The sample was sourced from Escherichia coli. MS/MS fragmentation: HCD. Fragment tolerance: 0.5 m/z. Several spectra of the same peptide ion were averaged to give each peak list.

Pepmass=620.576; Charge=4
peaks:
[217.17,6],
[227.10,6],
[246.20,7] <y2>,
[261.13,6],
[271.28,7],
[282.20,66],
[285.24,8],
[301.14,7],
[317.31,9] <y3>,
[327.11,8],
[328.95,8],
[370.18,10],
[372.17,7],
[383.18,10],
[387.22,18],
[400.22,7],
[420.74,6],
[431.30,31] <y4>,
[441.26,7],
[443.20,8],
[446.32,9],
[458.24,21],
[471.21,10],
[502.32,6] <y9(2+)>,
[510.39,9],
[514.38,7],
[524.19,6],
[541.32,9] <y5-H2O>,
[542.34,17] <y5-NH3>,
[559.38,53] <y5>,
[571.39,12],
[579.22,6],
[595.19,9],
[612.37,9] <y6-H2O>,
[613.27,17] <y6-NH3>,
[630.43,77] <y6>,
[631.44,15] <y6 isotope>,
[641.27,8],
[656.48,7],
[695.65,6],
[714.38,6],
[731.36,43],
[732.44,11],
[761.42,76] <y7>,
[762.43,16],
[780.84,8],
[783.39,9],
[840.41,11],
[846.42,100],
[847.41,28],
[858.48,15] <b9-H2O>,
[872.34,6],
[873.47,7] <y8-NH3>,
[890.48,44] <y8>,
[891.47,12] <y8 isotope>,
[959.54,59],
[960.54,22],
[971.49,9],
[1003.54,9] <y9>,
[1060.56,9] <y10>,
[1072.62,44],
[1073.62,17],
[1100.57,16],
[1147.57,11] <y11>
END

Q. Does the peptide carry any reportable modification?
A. Reportable modification: yes; a heavy SILAC label on L1.

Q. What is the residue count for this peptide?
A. Its length is 26 residues.

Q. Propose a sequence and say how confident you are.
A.
1) L[+6.0201]FAPGKAANAGGVATSGLEMAQNAAR (0.99)

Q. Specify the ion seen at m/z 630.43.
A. It is y6 at m/z 630.43: the last 6 residues (AQNAAR), charge 1+.

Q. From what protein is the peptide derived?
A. NADP-specific glutamate dehydrogenase (gdhA, P00370), residues 365 to 390.

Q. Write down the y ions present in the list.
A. y2, y3, y4, y5, y6, y7, y8, y9, y10 and y11.